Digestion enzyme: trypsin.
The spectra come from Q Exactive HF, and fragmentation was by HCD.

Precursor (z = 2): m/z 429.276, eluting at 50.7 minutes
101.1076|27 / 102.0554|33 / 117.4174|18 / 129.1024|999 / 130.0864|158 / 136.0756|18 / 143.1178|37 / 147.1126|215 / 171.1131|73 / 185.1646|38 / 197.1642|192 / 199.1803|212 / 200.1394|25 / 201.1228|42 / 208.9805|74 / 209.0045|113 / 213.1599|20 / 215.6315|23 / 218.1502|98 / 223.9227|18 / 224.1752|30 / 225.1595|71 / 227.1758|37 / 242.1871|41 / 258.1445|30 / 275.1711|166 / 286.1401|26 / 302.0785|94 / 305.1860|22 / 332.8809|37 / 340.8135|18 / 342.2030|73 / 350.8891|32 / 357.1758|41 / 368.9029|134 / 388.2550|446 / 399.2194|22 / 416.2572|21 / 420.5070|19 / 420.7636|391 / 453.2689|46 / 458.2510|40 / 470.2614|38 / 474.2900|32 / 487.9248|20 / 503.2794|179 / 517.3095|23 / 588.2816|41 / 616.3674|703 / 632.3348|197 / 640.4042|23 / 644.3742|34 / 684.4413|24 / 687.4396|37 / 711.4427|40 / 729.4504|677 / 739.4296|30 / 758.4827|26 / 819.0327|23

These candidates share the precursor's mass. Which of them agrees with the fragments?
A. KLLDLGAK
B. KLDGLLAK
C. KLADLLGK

The answer is A, KLLDLGAK. Counting the matched b and y ions gives 10 for A, 7 for B and 5 for C.

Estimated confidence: confident, 99%
Matched peaks: 101.1076 -> a1, 129.1024 -> y1-H2O, 130.0864 -> y1-NH3, 143.1178 -> internal LG-CO, 147.1126 -> y1, 171.1131 -> internal LG, 199.1803 -> internal LL-CO, 200.1394 -> y2-H2O, 201.1228 -> y2-NH3, 218.1502 -> y2, 224.1752 -> b2-H2O, 225.1595 -> b2-NH3, 227.1758 -> internal LL, 242.1871 -> b2, 258.1445 -> y3-NH3, 275.1711 -> y3, 286.1401 -> internal DLG, 342.2030 -> internal LLD, 357.1758 -> internal DLGA, 388.2550 -> y4, 420.7636 -> parent-NH3++, 453.2689 -> b4-NH3, 503.2794 -> y5, 616.3674 -> y6, 640.4042 -> b6, 711.4427 -> b7, 729.4504 -> y7